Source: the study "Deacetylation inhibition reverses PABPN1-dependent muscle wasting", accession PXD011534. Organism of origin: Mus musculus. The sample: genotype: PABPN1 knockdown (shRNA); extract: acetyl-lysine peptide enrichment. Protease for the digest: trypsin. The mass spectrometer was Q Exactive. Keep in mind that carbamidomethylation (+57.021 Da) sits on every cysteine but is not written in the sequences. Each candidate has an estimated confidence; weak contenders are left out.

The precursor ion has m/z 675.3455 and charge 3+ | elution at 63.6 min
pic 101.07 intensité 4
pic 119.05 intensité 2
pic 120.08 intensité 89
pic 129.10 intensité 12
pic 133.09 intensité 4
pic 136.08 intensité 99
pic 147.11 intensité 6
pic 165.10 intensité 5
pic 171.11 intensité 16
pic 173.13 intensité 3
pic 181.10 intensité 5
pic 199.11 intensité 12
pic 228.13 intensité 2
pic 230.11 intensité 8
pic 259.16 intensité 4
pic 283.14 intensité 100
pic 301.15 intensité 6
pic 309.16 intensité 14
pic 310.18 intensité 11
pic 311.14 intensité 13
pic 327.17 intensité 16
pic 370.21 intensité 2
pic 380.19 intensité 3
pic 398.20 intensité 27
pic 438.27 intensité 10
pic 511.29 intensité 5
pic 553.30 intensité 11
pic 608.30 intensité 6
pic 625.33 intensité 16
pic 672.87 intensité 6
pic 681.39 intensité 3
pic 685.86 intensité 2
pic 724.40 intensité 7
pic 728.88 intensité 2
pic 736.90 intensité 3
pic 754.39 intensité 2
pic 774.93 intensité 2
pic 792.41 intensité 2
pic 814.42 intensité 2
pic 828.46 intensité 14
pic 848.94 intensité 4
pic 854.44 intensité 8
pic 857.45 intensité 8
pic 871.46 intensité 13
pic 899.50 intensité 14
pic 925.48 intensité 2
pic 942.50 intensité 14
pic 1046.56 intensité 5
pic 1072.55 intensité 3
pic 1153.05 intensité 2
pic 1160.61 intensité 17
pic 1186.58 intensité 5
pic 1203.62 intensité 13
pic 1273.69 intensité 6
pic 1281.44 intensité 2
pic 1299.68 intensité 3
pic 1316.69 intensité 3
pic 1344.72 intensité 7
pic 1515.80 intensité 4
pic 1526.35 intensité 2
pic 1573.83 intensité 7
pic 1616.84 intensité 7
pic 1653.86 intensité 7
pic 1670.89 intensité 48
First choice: no reliable match